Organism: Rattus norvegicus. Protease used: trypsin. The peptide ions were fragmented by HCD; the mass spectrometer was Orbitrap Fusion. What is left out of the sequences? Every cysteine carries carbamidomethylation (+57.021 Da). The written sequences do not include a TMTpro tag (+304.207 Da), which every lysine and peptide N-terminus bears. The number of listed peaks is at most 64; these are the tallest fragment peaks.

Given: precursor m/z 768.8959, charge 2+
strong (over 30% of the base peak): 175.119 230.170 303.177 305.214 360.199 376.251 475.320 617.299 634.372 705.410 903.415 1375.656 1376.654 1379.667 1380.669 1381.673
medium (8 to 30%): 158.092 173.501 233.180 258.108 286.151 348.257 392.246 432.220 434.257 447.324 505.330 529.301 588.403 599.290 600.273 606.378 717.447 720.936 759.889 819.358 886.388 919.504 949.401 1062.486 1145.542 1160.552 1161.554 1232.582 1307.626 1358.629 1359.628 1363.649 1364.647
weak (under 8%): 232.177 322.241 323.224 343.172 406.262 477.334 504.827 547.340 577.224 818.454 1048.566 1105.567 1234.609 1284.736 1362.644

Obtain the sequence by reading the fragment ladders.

The 2+ precursor at m/z 768.8959 corresponds to a neutral mass of 1535.777 Da.

For the y series, read from the C-terminus and start from water plus a proton (19.018):
y1 175.119: +156.101 = R
y2 303.177: +128.058 = Q
y3 432.220: +129.043 = E
y 903.415: +471.195 = a gap of unknown composition
y 1145.542: +242.127 = a gap that may be E + L/I (this step gives no order)
Difference between MH+ and the last y ion: 391.24 = S with the terminal +304.21

With a proton (1.007) as the starting point, the b ladder from the N-terminus reads:
b1 392.246: +391.239 = S with the terminal +304.21
b2 505.330: +113.084 = L/I
b3 634.372: +129.042 = E
b5 818.454: +184.082 = a gap that may be P + S (this step gives no order)
b6 919.504: +101.050 = T
b 1105.567: +186.063 = a gap that may be W, or A + D, or E + G (this step gives no order)
b 1234.609: +129.042 = E
Gap between the last b ion and the whole peptide (MH+, less water): 284.16 = a gap that may be Q + R (this step gives no order)

These singly charged ions give only part of the sequence: SLE[184.082]T[186.063]EQR. Read L as L or I.

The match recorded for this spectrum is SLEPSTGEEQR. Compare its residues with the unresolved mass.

The gap of 184.082 is PS, calculated 184.085.
The gap of 186.063 is GE, calculated 186.064.
Total: 1535.775 Da calculated, 1535.777 Da from the precursor.

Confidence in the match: 0.99
Fragment matches:
158.092 y1-17
175.119 y1
286.151 y2-17
303.177 y2
305.214 tag ion
392.246 b1
432.220 y3
477.334 a2
505.330 b2
600.273 y5-18
606.378 a3
634.372 b3
759.889 prec-18(2+)
818.454 b5
886.388 y8-17
903.415 y8
919.504 b6
1105.567 b8
1145.542 y10
1234.609 b9
Likely interfering peptide: AVIESDQEQGR/2 at m/z 768.40, with y3 360.199, b2 475.320, b3 588.403, y5 617.299, b4 717.447, y7 819.358, y10 1160.552